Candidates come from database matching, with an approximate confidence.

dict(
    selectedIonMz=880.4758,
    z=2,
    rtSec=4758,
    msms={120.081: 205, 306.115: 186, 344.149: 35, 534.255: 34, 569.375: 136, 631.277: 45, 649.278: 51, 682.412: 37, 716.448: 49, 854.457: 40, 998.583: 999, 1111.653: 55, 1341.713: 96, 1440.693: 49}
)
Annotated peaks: 569.375 y5, 716.448 y6 +F, 998.583 y9 +PNA, 1111.653 y10 +I, 1341.713 y12 +DD, 534.255 b5, 649.278 b6 +D, 631.277 b6-H2O, 120.081 F immonium
Likeliest peptide: TGFLDDIPNAFPALLR
How sure: very likely
Elemental formula: C82H126N20O23 | Calculated mass: 1758.9305 Da | Mass error: +3.7 ppm | Intensity explained: 83% | Backbone bonds with an ion: 6 of 15 | Protein: Nucleoside triphosphate pyrophosphohydrolase (BruAb1_1072, Q57D69) | Residues whose order the peaks leave open: T1-L4, P8-A10, P12-R16

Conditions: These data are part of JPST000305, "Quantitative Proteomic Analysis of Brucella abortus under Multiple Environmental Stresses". The material is from Brucella abortus. Sample details: strain: 104-M; material: cells. Proteolysis: trypsin. These spectra were measured on Q Exactive.